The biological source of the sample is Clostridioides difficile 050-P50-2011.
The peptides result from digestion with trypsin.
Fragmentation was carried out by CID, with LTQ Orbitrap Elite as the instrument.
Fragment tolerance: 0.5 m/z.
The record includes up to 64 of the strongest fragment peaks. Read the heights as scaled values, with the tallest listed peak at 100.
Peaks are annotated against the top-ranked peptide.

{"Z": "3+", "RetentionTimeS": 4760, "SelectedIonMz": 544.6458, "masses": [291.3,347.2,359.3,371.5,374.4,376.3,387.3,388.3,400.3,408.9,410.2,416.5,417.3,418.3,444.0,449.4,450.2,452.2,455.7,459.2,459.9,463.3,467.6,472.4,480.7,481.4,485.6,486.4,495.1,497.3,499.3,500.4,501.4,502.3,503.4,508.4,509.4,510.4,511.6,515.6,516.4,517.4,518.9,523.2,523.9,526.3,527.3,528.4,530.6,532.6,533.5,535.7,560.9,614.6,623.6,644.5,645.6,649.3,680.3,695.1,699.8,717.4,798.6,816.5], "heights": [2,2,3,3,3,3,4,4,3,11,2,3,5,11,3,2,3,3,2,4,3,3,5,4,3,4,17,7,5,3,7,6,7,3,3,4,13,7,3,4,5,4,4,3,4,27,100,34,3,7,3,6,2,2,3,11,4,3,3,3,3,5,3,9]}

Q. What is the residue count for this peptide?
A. Its length is 15 residues.

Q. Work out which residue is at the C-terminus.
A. That is arginine (R).

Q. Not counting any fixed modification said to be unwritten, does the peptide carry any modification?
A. No modification to report.

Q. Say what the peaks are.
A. y(3) +IVR = 387.3; y(6) +GSI = 644.5; b(6) = 717.4; b(7) 2+ or y(8) 2+ = 408.9; y(8) or b(7) = 816.5; y(6) M+1 = 645.6

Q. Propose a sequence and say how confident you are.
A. RFDGQLVTAGSIIVR
Conf.: confident

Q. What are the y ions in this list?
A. y3 and y6.